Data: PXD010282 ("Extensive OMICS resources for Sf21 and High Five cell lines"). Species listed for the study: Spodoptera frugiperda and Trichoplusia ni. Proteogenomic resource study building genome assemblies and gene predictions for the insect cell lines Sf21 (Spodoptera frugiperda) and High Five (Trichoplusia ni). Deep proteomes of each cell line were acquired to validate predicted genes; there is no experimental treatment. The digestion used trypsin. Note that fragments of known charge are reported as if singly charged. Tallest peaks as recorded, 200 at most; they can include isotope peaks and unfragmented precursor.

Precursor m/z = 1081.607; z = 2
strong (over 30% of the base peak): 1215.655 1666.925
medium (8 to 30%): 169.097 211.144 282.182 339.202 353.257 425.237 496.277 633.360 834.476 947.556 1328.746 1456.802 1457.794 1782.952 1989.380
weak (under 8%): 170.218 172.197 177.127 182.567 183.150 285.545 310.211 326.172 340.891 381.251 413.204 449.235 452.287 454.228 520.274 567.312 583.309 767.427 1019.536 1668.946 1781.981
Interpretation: APLVDPLGAIPVESAVLASQSK
Match confidence: almost certain
Other possibilities: none close
Chemical formula: C97H164N24O31
Share of listed intensity explained: 87%
Backbone bonds with an ion: 11 of 21
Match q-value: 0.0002
Protein match: Kinesin-like protein KIF13A isoform X1 (LOC113501815, A0A7E5WDX4)
Organism: Trichoplusia ni
Measured neutral mass: 2161.199 Da
Fragment matches: b2 169.097, int(PL-CO) 183.150, int(PL) 211.144, b3 282.182, int(PLV) 310.211, int(DPL) 326.172, int(PLGA) 339.202, a4 353.257, b4 381.251, int(PVES) 413.204, int(PLVD) 425.237, y4 449.235, int(PLGAI) 452.287, b5 496.277, y5 520.274, int(PVESAV) 583.309, y6 633.360, b9 834.476, b10 947.556, y10 1019.536, y12 1215.655, y13 1328.746, y15 1456.802, y15+i 1457.794, y17 1666.925, y18 1781.981